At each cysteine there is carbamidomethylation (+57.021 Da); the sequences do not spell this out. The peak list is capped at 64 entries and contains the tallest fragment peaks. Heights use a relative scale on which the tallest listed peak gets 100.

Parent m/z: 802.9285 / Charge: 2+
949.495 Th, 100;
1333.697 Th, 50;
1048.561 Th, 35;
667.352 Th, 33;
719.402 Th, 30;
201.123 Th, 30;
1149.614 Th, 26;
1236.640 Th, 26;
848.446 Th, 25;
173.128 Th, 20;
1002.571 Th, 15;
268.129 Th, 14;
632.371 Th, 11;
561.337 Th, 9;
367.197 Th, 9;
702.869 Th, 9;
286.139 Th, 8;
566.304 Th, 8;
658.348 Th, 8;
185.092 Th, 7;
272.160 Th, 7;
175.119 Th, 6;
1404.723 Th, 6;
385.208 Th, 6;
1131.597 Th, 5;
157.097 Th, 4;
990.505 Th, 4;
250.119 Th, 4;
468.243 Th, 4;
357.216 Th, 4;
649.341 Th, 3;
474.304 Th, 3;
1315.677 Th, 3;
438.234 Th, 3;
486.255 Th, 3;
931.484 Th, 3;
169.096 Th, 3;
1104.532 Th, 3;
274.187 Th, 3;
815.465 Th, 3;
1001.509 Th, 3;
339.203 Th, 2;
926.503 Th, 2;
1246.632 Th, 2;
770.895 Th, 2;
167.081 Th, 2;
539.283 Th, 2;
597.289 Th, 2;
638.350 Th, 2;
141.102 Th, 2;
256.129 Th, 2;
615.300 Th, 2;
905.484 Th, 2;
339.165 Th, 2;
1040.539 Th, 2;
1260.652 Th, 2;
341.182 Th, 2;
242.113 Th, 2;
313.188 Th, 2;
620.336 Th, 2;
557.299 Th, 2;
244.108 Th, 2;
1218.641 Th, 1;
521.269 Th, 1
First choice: SLAPSTVTESASSIVR (99%)
Calculated monoisotopic mass: 1603.8417 Da | Precursor mass error: +0.5 ppm | Matched intensity: 87% | Bonds covered: 13 of 15 | Protein match: Zn(2)-C6 fungal-type domain-containing protein (SMACR_09436, A0A8S8ZFT0) | Location: 484-499
Fragment ions: 141.10 [internal AP-CO]; 157.10 [internal PS-CO]; 167.08 [internal PS-H2O]; 169.10 [internal AP]; 173.13 [a2]; 175.12 [y1]; 185.09 [internal PS]; 201.12 [b2]; 256.13 [internal APS]; 268.13 [internal PST-H2O]; 272.16 [b3]; 274.19 [y2]; 286.14 [internal PST]; 385.21 [internal PSTV]; 438.23 [b5-H2O]; 474.30 [y4]; 486.26 [internal PSTVT]; 539.28 [b6-H2O]; 561.34 [y5]; 566.30 [y11-H2O 2+]; 615.30 [internal PSTVTE]; 632.37 [y6]; 638.35 [b7-H2O]; 658.35 [y13-H2O 2+]; 667.35 [y13 2+]; 702.87 [y14 2+]; 719.40 [y7]; 848.45 [y8]; 931.48 [y9-H2O]; 949.50 [y9]; 1048.56 [y10]; 1131.60 [y11-H2O]; 1149.61 [y11]; 1218.64 [y12-H2O]; 1236.64 [y12]; 1315.68 [y13-H2O]; 1333.70 [y13]; 1404.72 [y14]

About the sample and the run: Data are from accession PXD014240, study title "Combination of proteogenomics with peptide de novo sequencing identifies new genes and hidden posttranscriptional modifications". The biological material was derived from Sordaria macrospora. Proteins were proteolysed with trypsin.